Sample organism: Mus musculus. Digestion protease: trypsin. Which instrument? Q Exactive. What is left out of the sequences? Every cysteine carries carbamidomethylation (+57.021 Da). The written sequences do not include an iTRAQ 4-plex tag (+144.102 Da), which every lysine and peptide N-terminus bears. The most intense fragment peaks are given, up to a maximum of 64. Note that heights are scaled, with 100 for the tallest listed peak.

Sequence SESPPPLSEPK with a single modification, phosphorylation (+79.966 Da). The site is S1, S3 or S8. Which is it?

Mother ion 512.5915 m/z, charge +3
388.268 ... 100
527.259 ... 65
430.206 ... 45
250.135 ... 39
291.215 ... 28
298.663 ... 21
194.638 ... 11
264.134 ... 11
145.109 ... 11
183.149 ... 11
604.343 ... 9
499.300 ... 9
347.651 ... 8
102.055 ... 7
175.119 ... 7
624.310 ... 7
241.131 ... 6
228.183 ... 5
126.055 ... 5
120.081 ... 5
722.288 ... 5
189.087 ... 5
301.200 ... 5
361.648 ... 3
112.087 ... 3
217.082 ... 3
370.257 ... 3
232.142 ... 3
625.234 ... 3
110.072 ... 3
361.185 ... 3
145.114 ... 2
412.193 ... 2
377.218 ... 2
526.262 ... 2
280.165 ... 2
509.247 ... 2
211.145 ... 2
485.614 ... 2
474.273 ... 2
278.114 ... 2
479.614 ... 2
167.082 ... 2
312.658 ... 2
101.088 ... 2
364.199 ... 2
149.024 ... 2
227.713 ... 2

It is on S3, making the peptide SES[Phospho]PPPLSEPK. The evidence from b(1) at 232.142 and b(2) at 361.185 fits S3 and not S1. The fragment evidence, y(4) at 604.343, b(4) at 625.234 and b(5) at 722.288, agrees with S3 but not with S8.

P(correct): 99%
Marked peaks:
y(2): 388.268
b(4)-H3PO4: 527.259
b(3)-H3PO4: 430.206
y(1): 291.215
y(2)^2: 194.638
whole tag: 145.109
internal PL-CO: 183.149
y(4): 604.343
y(3)-H2O: 499.300
E immonium: 102.055
b(5)-H3PO4: 624.310
b(5): 722.288
internal SE-CO: 189.087
internal SE: 217.082
y(2)-H2O: 370.257
b(1): 232.142
b(4): 625.234
b(2): 361.185
internal PL: 211.145